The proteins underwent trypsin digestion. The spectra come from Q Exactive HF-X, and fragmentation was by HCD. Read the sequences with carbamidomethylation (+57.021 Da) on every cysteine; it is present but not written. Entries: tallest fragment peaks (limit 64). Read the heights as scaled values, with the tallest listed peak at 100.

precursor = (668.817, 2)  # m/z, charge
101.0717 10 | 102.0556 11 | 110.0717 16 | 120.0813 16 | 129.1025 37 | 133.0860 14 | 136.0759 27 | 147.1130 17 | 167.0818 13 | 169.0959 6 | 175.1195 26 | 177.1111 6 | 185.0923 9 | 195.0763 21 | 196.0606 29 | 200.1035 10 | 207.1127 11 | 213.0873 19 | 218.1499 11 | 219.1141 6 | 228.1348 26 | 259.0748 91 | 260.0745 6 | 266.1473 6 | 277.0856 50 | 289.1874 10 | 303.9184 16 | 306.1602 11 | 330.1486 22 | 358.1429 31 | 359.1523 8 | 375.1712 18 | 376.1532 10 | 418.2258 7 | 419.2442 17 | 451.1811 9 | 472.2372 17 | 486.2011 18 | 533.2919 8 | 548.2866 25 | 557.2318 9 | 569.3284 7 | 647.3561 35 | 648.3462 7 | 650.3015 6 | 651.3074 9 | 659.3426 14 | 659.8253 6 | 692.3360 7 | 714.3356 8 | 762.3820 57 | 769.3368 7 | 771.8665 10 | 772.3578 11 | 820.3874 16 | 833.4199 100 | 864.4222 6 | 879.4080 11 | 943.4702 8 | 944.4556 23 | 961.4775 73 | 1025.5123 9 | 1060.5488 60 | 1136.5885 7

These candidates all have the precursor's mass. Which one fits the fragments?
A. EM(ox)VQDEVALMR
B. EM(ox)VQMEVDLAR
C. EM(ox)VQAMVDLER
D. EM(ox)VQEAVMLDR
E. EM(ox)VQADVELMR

Answer: E

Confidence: 99%
Peak assignments:
immonium Q: 101.07
a1: 102.06
y1: 175.12
int(QA): 200.10
b2-CH4SO: 213.09
int(VQ): 228.13
b2-H2O: 259.07
b2: 277.09
y2: 306.16
b3-H2O: 358.14
int(M(ox)VQ): 375.17
b3: 376.15
y3: 419.24
y8-H2O++: 472.24
b4-H2O: 486.20
y4: 548.29
y5: 647.36
y6: 762.38
y7: 833.42
y8-H2O: 943.47
y8-NH3: 944.46
y8: 961.48
y9: 1060.55